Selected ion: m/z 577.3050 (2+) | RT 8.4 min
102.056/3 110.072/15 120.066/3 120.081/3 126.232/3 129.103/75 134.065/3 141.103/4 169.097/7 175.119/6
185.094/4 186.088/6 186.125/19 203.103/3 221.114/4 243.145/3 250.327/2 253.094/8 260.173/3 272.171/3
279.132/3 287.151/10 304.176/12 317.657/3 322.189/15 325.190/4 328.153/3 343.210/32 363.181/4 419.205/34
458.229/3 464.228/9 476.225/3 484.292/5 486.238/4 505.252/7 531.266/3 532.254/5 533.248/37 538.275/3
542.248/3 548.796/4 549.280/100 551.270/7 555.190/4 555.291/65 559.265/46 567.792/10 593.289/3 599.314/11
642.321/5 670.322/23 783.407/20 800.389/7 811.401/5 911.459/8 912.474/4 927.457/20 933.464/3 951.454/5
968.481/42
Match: GKGQIDPDAPR
Est. probability: 0.99
Modified residues: none | Elemental formula: C48H80N16O17 | Precursor error: +5.8 ppm | Bonds covered: 10 of 10 | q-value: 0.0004 | Neutral mass: 1152.595 Da
Fragment assignments: 555.29 y5, 968.48 y9, 343.21 y3, 670.32 y6, 783.41 y7, 186.13 b2, 599.31 b6, 911.46 y8, 169.10 b2-NH3, 175.12 y1, 951.45 y9-NH3, 811.40 b8, 484.29 b5, 548.80 y10++, 476.23 y9-NH3++, 458.23 y4, 243.15 b3, 272.17 y2

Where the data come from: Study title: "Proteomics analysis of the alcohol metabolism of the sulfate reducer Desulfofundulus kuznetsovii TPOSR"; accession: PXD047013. Source organism: Desulfofundulus sp. TPOSR. Conditions of this sample: strain: TPOSR (DSM 110707); genome: GCF_011393055.1; material: cells; treatment: methanol (20 mM) as electron donor; time: mid-exponential phase. Digest: trypsin. Peptides were fragmented with HCD and the spectra were recorded on Orbitrap Exploris 480.